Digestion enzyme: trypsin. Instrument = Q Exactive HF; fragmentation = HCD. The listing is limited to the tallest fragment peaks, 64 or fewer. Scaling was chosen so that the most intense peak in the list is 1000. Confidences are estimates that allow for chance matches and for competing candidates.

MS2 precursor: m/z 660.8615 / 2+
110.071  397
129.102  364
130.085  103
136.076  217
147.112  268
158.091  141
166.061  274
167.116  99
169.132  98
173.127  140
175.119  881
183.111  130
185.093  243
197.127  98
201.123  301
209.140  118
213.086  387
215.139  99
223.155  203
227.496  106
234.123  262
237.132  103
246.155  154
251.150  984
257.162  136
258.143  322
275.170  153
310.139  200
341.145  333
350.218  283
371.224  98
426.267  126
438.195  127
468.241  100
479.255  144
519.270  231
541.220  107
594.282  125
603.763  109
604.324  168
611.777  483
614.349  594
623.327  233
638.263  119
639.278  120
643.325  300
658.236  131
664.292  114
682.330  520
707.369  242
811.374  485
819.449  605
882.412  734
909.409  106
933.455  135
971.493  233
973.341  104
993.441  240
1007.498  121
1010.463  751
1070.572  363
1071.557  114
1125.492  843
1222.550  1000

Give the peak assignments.
147.11,y1
275.17,y2
614.35,y5
971.49,y8
1070.57,y9
604.32,y10++
251.15,b2
350.22,b3
479.26,b4
707.37,b6
933.46,b8
129.10,y1-H2O
130.09,y1-NH3
257.16,y2-H2O
258.14,y2-NH3
371.22,y3-NH3
223.16,a2
468.24,internal PEIQ
110.07,immonium H

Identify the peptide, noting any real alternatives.
1. LHVEIDPEIQK | 0.99

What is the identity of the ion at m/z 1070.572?
Identity of m/z 1070.572: y9 - the last 9 residues (VEIDPEIQK), charge 1+.